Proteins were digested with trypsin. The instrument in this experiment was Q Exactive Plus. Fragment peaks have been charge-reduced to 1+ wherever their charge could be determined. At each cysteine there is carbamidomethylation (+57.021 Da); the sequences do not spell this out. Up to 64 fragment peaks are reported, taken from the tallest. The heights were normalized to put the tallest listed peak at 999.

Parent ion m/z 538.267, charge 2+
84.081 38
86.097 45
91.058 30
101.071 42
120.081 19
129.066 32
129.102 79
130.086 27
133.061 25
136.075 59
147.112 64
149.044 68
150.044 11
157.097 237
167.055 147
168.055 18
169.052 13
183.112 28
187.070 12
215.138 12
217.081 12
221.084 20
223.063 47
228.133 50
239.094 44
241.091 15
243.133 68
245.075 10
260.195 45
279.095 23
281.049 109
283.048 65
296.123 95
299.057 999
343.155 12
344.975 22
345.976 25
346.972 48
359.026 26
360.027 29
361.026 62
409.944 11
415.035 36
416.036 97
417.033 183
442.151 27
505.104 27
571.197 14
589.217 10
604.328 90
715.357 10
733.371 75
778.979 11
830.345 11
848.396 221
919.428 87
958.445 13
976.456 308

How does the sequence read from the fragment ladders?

The precursor at m/z 538.267 with charge 2+ has a neutral mass of 1074.519 Da.

y ions in order from the C-terminus, measured from water plus a proton (19.018):
y1 147.112: +128.094 = K
y2 260.195: +113.083 = L/I
y? 604.328: +344.133 = a stretch of undetermined residues
y? 733.371: +129.043 = E
y? 848.396: +115.025 = maybe D
y? 919.428: +71.032 = A
y? 976.456: +57.028 = G
Gap from the last y ion to MH+: 99.07 = V

b ladder (N-terminus first), start = proton (1.007):
b? 157.097: +156.090 = a gap (could be R, or G + V, in either order)
b? 228.133: +71.036 = A
b? 343.155: +115.022 = maybe D

So far the sequence reads VGA[gap 115.022]E[gap 344.133]LK, with masses in place of the unread parts. L stands for leucine or isoleucine, which have the same mass.

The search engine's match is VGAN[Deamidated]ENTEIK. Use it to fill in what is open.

115.022 = N[Deamidated] (calculated 115.027)
344.133 = NTE (calculated 344.133)
Calculated mass 1074.519 Da; observed 1074.519 Da.

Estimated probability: 0.99
Marked peaks: 84.081 = immonium K-NH3, 86.097 = immonium L/I, 129.102 = a2, 130.086 = y1-NH3, 147.112 = y1, 157.097 = b2, 228.133 = b3, 260.195 = y2, 343.155 = b4, 604.328 = y5, 715.357 = y6-H2O, 733.371 = y6, 848.396 = y7, 919.428 = y8, 958.445 = y9-H2O, 976.456 = y9